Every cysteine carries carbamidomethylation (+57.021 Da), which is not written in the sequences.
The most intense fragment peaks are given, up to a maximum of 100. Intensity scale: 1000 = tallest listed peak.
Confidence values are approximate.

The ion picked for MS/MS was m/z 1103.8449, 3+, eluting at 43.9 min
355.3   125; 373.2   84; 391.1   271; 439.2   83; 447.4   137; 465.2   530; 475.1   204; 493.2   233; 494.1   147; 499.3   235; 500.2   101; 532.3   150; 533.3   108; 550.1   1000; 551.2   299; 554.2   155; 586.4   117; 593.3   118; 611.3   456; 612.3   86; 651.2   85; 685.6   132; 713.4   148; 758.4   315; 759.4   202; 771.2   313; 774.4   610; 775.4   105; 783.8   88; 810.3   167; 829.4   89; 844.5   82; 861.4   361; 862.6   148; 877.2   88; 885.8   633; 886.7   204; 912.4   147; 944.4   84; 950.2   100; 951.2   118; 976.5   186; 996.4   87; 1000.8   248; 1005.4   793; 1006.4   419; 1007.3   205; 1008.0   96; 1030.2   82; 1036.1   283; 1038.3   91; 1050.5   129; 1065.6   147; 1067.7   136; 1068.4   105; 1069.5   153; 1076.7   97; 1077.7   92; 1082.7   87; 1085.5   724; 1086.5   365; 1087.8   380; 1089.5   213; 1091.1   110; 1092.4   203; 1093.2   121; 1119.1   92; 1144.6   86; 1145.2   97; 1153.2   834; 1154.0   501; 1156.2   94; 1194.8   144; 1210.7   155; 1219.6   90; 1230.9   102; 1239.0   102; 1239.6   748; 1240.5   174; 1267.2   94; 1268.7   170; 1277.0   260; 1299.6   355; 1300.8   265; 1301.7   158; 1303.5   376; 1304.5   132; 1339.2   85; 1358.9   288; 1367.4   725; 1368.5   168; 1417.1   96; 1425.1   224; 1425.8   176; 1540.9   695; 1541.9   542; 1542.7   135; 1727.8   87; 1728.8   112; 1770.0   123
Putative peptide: GFSGLDGAKGDAGPAGPKGEPGSP(ox)GENGAP(ox)GQMGPR
Confidence: possible
Fragment ions: 758.4 is y7, 829.4 is y8, 1299.6 is y13, 1540.9 is y16, 976.5 is y20^2+, 1089.5 is y23^2+, 1153.2 is y25^2+, 1210.7 is y26^2+, 1239.0 is y27^2+, 1303.5 is y28^2+, 1367.4 is y30^2+, 1036.1 is y34^3+, 1076.7 is b12, 1770.0 is b20, 885.8 is b20^2+, 1091.1 is b25^2+, 1277.0 is b29^2+, 1425.8 is b32^2+, 771.2 is y16^2+ or b26^3+, 1005.4 is b11 or y21^2+, 759.4 is y7 M+1, 1300.8 is y13 M+1, 1541.9 is y16 M+1

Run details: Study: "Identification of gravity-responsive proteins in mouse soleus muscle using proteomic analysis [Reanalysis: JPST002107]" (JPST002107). Origin (species): Mus musculus. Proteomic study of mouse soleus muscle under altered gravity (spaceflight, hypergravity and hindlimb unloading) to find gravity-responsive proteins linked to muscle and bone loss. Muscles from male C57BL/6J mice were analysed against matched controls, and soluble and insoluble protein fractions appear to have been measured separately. Sample details: strain: C57BL/6J; material: soleus muscle; treatment: hypergravity. Enzyme used for proteolysis: trypsin. Run on LTQ Orbitrap Elite. Expect fragment mass errors of up to 0.5 m/z.